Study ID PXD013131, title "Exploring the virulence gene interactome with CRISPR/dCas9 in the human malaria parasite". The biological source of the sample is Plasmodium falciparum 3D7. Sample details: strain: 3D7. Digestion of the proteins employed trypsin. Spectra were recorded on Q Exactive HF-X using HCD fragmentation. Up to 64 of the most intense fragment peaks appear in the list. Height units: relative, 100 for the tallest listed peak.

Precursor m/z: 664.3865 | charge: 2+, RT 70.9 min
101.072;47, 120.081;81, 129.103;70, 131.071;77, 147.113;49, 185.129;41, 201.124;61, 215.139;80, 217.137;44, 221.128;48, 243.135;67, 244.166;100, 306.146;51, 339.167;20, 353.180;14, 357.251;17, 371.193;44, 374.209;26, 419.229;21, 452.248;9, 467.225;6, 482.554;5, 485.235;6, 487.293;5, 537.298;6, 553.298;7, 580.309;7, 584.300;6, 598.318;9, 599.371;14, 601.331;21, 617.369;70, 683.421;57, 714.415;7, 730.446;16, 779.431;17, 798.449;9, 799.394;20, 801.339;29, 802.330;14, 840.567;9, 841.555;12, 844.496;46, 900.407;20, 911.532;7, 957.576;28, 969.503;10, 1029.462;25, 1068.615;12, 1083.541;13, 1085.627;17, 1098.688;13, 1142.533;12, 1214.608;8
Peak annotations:
101.072	imm Q
129.103	y_1-H2O
147.113	y_1
215.139	a_2
243.135	b_2
244.166	y_2
353.180	b_3-H2O
357.251	y_3
371.193	b_3
374.209	int. LPY
485.235	int. EQIN
487.293	int. LPYL
580.309	b_5-H2O
598.318	b_5
617.369	y_5
730.446	y_6
844.496	y_7
957.576	y_8
1068.615	y_9-NH3
1085.627	y_9
Match: IEQINLPYLPK (prob. 0.99)
Molecular formula: C63H102N14O17
Matched intensity: 48%
Bond coverage: 8 of 10
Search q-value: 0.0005
Neutral mass: 1326.758 Da